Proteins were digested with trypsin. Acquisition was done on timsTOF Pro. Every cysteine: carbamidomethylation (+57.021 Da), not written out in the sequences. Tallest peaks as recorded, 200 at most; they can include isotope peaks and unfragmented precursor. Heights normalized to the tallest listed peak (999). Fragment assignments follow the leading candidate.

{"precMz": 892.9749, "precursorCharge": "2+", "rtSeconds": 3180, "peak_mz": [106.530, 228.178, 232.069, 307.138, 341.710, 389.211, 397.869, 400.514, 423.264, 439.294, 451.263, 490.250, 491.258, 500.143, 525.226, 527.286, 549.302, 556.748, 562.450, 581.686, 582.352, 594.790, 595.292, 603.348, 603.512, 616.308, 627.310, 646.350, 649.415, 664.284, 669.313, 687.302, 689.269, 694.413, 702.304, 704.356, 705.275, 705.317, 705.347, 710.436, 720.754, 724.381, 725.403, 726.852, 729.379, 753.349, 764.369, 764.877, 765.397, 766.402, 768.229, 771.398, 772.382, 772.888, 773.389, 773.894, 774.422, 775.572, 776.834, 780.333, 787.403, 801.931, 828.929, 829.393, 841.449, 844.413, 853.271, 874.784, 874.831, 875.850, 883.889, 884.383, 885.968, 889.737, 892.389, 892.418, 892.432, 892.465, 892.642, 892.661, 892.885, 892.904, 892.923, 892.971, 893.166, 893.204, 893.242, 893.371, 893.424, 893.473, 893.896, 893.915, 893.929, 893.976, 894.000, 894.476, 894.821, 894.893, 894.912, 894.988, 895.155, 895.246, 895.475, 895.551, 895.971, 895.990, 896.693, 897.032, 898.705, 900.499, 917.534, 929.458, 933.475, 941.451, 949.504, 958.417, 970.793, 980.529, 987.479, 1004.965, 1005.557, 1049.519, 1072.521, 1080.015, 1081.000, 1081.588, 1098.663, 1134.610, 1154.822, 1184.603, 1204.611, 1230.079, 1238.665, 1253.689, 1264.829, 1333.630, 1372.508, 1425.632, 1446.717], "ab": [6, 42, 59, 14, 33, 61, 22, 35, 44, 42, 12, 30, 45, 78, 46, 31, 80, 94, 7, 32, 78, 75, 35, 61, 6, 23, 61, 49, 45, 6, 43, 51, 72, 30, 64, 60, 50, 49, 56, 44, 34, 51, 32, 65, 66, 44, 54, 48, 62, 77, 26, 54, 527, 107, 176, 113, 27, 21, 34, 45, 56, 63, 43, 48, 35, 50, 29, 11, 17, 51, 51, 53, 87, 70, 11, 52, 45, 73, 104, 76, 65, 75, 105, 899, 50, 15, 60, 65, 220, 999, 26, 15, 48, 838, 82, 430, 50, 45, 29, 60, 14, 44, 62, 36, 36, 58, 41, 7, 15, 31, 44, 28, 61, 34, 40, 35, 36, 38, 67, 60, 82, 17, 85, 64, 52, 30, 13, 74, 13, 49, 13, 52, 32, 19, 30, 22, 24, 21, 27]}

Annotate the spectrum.
389.211 (y3 +QNK); 603.348 (y5 +LT); 766.402 (y6 +Y); 929.458 (y7 +Y); 1333.630 (y10 +EQF); 1446.717 (y11 +I); 772.382 (y12^2+ +P); 828.929 (y13^2+ +L); 892.971 (parent^2+); 772.888 (y12^2+ M+1); 773.389 (y12^2+ M+2); 773.894 (y12^2+ M+3)

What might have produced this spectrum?
KLPIEQFYYLTQNK (99%)

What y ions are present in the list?
y3, y5, y6, y7, y10, y11, y12 and y13.

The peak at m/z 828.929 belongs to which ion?
What appears at m/z 828.929 is y13^2+, namely the last 13 residues (LPIEQFYYLTQNK), charge 2+.

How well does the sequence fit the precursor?
m/z (calc) = 892.9827; error = -8.7 ppm.

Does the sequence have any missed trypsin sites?
The enzyme failed to cut after K1, giving a count of 1.